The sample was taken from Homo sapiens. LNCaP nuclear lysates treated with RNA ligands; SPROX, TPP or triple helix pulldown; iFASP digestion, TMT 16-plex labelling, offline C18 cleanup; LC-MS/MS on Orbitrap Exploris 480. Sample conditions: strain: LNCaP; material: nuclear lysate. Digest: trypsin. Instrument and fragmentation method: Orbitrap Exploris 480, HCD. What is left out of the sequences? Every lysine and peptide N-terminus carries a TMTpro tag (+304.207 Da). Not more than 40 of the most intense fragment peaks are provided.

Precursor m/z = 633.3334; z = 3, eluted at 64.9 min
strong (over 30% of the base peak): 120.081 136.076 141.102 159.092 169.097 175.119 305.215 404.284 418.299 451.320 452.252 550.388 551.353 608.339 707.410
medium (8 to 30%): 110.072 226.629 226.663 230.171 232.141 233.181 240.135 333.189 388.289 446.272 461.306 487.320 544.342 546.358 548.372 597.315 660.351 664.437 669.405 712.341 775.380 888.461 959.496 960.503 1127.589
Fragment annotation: y1 175.119, y2 232.141, y3 333.189, y4 446.272, b1 452.252, b3 608.339, b4 707.410, y6-CH4SO 660.351, y7-CH4SO 775.380, y8-CH4SO 888.461, y9-CH4SO 959.496, y11-CH4SO 1127.589, b2-CH4SO 487.320, b3-CH4SO 544.342, tag ion 305.215
Ranked matches:
* M(+15.99)VGVPAALDM(+15.99)MLTGR (confidence 0.65)
* M(+15.99)VGVPAALDMM(+15.99)LTGR (confidence 0.35)
From protein: Trifunctional enzyme subunit alpha, mitochondrial (HADHA, P40939)
Residues: 191-205
Neutral mass: 1896.978 Da